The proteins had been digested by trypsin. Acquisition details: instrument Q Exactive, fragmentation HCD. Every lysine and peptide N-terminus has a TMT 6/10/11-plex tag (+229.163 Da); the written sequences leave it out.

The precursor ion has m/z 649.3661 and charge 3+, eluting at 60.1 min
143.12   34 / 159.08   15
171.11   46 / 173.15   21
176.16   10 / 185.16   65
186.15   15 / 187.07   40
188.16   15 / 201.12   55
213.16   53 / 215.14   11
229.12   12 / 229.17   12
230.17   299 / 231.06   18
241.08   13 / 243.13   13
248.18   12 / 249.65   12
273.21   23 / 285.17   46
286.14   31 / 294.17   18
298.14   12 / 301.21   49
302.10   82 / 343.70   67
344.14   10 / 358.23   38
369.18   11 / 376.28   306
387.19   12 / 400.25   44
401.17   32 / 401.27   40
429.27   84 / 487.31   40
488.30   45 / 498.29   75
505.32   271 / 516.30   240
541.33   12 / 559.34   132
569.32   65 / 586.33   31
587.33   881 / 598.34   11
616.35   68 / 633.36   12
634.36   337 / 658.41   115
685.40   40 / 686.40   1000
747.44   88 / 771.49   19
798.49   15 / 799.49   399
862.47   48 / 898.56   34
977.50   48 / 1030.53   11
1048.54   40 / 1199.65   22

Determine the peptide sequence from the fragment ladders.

The precursor has m/z 649.3661 and charge 3+, which gives a neutral mass of 1945.076 Da.

y ions, from the C-terminus, starting at water plus a proton (19.018):
y1 376.28: +357.26 = K(+229.16)
y2 505.32: +129.04 = E
y3 634.36: +129.04 = E
y4 747.44: +113.08 = L/I
y5 862.47: +115.03 = D
y6 977.50: +115.03 = D
y7 1048.54: +71.04 = A
Final y -> MH+: 897.54 = a stretch of undetermined residues

b ladder, read from the N-terminal end, beginning with a proton (1.007):
b1 301.21: +300.20 = A with the terminal +229.16
b2 358.23: +57.02 = G
b3 429.27: +71.04 = A
b4 516.30: +87.03 = S
b5 587.33: +71.03 = A
b6 686.40: +99.07 = V
b7 799.49: +113.09 = L/I
b8 898.56: +99.07 = V
b 1199.65: +301.09 = possibly D + W

The peptide that matches is AGASAVLVADDIEEK, with a calculated mass of 1945.077 Da. Note that the steps do not separate L from I.

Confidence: 99%
Peak annotations:
143.12,internal AV-CO
159.08,internal AS
171.11,internal AV
185.16,internal VL-CO
187.07,internal AD
201.12,internal DI-CO
213.16,internal VL
215.14,internal IE-CO
229.12,internal DI
230.17,whole tag
231.06,internal DD
243.13,internal IE
273.21,a1+
286.14,internal VAD
301.21,b1+
302.10,internal ADD
344.14,internal DDI
358.23,b2+
376.28,y1+
401.17,internal VADD
401.27,a3+
429.27,b3+
487.31,y2-H2O+
488.30,a4+
498.29,b4-H2O+
505.32,y2+
516.30,b4+
559.34,a5+
569.32,b5-H2O+
587.33,b5+
616.35,y3-H2O+
634.36,y3+
658.41,a6+
686.40,b6+
747.44,y4+
771.49,a7+
799.49,b7+
862.47,y5+
898.56,b8+
977.50,y6+
1030.53,y7-H2O+
1048.54,y7+
1199.65,b11+